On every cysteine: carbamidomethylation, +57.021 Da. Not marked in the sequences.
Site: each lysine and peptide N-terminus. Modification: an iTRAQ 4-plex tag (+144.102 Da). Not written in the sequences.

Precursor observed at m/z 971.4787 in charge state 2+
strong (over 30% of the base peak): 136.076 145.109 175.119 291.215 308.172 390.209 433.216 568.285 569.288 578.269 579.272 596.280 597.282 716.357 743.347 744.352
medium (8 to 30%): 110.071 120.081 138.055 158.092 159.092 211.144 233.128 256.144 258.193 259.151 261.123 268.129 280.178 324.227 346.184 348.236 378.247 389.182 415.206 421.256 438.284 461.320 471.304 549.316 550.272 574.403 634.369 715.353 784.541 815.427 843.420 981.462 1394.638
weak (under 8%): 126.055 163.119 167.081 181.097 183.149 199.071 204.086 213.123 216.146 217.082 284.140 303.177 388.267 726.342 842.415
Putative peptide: YIQPWESEFIDSQR
Posterior probability: 0.99
Modifications: only the fixed ones; Chemical formula: C86[13C]3H128N21[15N]O27; Cleavages seen: 7 of 13; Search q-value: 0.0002; Protein match: Pre-mRNA-processing-splicing factor 8 (Prpf8, Q99PV0); Residues whose order the peaks leave open: P4-E6, S7-D11
Ions assigned: cleaved tag (145.109), b1 (308.172), y3 (390.209), immonium Y (136.076), y1 (175.119), immonium W (159.092), b3 (549.316), immonium F (120.081), b2 (421.256), y8 (981.462), y1-NH3 (158.092), b5-NH3 (815.427), a1 (280.178), y2 (303.177)

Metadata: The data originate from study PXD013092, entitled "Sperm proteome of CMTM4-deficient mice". This one is from Mus musculus. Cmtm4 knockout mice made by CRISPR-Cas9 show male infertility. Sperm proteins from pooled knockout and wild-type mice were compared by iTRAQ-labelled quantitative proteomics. Experimental condition: material: sperm; itraq mix: Cmtm4 knockout and wild type. Proteins were proteolysed with trypsin. Instrument of acquisition: Q Exactive.